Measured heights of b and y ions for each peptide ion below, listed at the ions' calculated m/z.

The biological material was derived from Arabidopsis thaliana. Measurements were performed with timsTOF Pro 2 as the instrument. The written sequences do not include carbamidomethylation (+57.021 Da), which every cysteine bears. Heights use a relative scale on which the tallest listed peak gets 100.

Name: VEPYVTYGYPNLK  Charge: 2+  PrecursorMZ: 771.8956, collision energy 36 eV
#1 pk 229.118 53 b2
#2 pk 471.293 55 y4
#3 pk 588.303 45 b5
#4 pk 634.356 43 y5
#5 pk 689.350 39 b6
#6 pk 691.377 100 y6
#7 pk 854.441 37 y7
#8 pk 955.488 42 y8
#9 pk 1054.557 41 y9
#10 pk 1217.620 29 y10
#11 pk 1314.673 41 y11

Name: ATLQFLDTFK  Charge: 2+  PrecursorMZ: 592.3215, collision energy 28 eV
#1 pk 395.229 60 y3
#2 pk 414.235 100 b4
#3 pk 510.256 80 y4
#4 pk 561.303 70 b5
#5 pk 623.340 67 y5
#6 pk 770.408 72 y6
#7 pk 789.414 23 b7
#8 pk 898.467 52 y7
#9 pk 1011.551 55 y8
#10 pk 1112.599 48 y9

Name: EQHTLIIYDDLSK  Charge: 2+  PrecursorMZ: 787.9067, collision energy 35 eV
#1 pk 395.167 48 b3
#2 pk 496.215 100 b4
#3 pk 609.299 58 b5
#4 pk 740.346 85 y6
#5 pk 835.467 55 b7
#6 pk 853.430 47 y7
#7 pk 966.514 46 y8
#8 pk 998.531 52 b8
#9 pk 1079.598 43 y9

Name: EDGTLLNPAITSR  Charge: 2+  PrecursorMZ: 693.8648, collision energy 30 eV
#1 pk 363.199 67 y3
#2 pk 516.230 100 b5
#3 pk 547.320 23 y5
#4 pk 629.314 61 b6
#5 pk 644.373 46 y6
#6 pk 743.357 51 b7
#7 pk 758.416 70 y7
#8 pk 871.500 71 y8
#9 pk 984.584 35 y9
#10 pk 1212.611 45 b12

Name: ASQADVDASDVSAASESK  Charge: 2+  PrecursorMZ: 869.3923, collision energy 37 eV
#1 pk 358.172 90 b4
#2 pk 450.219 50 y4
#3 pk 473.199 70 b5
#4 pk 521.257 57 y5
#5 pk 572.267 57 b6
#6 pk 592.294 16 y6
#7 pk 679.326 69 y7
#8 pk 687.294 75 b7
#9 pk 758.332 100 b8
#10 pk 893.421 44 y9
#11 pk 980.453 63 y10
#12 pk 1051.490 21 y11
#13 pk 1059.459 64 b11
#14 pk 1166.517 48 y12
#15 pk 1265.586 6 y13
#16 pk 1380.613 6 y14

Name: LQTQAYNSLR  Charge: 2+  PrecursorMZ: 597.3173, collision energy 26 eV
#1 pk 375.235 47 y3
#2 pk 489.278 96 y4
#3 pk 652.341 74 y5
#4 pk 723.378 36 y6
#5 pk 851.437 75 y7
#6 pk 952.485 100 y8
#7 pk 1080.543 70 y9

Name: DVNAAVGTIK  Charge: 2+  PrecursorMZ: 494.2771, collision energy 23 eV
#1 pk 400.183 100 b4
#2 pk 517.334 63 y5
#3 pk 588.372 55 y6
#4 pk 659.409 37 y7
#5 pk 773.452 78 y8

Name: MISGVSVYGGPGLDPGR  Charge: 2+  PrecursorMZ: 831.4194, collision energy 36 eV
#1 pk 329.193 45 y3
#2 pk 332.164 75 b3
#3 pk 444.220 74 y4
#4 pk 488.254 37 b5
#5 pk 557.304 61 y5
#6 pk 575.286 92 b6
#7 pk 674.354 16 b7
#8 pk 711.378 100 y7
#9 pk 768.400 79 y8
#10 pk 825.421 71 y9
#11 pk 837.417 39 b8
#12 pk 894.439 41 b9
#13 pk 951.460 47 b10
#14 pk 988.485 77 y10
#15 pk 1087.553 24 y11
#16 pk 1174.585 20 y12
#17 pk 1218.619 29 b13
#18 pk 1417.707 59 y15